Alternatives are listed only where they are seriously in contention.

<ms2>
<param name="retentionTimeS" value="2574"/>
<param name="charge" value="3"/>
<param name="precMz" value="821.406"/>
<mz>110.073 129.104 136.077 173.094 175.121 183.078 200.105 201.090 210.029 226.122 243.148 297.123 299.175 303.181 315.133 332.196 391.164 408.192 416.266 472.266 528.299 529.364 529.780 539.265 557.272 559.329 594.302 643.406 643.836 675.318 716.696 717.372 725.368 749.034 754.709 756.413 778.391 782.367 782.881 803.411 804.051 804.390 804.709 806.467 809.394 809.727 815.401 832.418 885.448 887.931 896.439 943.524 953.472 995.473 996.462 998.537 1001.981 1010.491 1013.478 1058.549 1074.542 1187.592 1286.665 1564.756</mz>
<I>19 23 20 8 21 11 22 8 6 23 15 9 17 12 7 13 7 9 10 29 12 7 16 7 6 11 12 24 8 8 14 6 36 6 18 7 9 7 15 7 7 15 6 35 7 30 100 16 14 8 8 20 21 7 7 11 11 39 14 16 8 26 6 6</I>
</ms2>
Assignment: EANKNNQVDYVEDHYNLIQR
Match probability: 99%
Next best: none close
Modified residues: none | Chemical formula: C105H160N32O37 | Theoretical neutral mass: 2461.1622 Da | Share of listed intensity explained: 68% | Backbone bonds with an ion: 17 of 19 | Precursor neutral mass: 2461.196 Da | Stretches of unproven order: Y15-L17
Annotated peaks:
815.401,prec-H2O+++
1010.491,y16++
725.368,y11++
806.467,y6
472.266,y7++
1187.592,y9
175.121,y1
953.472,y15++
136.077,immonium Y
943.524,y7
110.073,immonium H
754.709,y18+++
529.780,y8++
1058.549,y8
832.418,y13++
243.148,int. NK
782.881,y12++
1013.478,b9
716.696,y17+++
594.302,y9++
303.181,y2
183.078,b2-H2O
1001.981,y16-NH3++
416.266,y3
778.391,y19+++
297.123,b3-H2O
173.094,a2
643.836,y10++
201.090,b2
1074.542,y17++
896.439,y14++
887.931,y14-NH3++
539.265,b5-H2O
315.133,b3
995.473,b9-H2O
1286.665,y10
1564.756,y12
557.272,b5

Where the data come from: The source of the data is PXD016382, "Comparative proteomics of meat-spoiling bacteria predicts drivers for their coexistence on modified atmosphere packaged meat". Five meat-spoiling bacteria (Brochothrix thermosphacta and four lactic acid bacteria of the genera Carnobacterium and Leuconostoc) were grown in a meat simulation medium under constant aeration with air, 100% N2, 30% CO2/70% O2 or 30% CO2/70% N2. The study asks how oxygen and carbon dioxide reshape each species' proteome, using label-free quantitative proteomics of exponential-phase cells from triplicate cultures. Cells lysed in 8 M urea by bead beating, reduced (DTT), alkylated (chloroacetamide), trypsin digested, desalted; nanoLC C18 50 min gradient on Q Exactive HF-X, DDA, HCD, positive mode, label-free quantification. Conditions of this sample: material: bacterial cells; medium: meat simulation medium; time: exponential growth phase. Protein digestion was performed with trypsin. Acquisition: HCD on Q Exactive HF-X.